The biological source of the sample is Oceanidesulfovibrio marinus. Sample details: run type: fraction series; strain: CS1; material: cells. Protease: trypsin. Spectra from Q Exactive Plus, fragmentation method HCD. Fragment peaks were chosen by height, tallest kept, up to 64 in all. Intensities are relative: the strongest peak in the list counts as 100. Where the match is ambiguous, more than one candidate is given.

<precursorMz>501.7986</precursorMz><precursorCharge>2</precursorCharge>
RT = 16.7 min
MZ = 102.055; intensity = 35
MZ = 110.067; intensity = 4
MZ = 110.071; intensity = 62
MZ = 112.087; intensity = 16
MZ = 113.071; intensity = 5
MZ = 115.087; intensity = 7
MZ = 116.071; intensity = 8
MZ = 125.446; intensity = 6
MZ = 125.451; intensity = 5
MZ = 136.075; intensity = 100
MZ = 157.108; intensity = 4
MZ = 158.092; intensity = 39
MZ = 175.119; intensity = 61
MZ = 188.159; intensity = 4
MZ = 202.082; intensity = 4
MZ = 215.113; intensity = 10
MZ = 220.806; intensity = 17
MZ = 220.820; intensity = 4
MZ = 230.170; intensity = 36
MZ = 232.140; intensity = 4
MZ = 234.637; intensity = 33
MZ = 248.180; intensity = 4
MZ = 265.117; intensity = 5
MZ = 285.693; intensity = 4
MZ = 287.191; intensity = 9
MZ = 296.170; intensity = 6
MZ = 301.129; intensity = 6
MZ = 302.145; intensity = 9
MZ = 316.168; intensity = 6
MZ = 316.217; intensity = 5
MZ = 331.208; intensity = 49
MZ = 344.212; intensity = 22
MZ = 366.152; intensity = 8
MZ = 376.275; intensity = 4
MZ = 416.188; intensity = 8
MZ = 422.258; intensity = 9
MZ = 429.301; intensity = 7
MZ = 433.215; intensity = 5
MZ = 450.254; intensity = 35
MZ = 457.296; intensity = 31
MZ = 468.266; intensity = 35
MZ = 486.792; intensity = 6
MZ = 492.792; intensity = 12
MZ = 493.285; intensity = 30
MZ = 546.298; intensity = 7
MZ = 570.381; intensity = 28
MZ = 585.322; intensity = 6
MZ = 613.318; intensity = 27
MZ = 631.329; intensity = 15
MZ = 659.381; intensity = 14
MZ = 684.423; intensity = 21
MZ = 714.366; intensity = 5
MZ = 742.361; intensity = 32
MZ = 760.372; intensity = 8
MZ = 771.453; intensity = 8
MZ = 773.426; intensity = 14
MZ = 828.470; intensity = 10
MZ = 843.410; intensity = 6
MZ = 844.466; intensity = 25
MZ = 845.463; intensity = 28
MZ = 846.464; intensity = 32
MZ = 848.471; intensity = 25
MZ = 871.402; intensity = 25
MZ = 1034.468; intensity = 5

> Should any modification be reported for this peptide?
Yes - a TMT 6/10/11-plex tag on the N-terminus.

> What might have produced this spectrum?
[TMT6plex]-NLINSGR (almost certain, 99%)

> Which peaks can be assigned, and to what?
y1	175.119
y1-NH3	158.092
whole tag	230.170
b2	457.296
p-NH3(2+)	493.285
b3	570.381
b1	344.212
b4	684.423
Imm-R-NH3	112.087
y6	659.381
p-H2O(2+)	492.792
y2-NH3	215.113
b6	828.470
y3-NH3	302.145
y4-NH3	416.188
b5	771.453
y5	546.298
a2	429.301
y4	433.215
a1	316.217
y2	232.140
y1-H2O	157.108
Apparently also in the isolation window: [TMT6plex]-GYYEEYHGVR (3+), giving y3 331.208, b2 450.254, y4 468.266, b3 613.318, y5 631.329, b4 742.361, y6 760.372, b5 871.402, b6 1034.468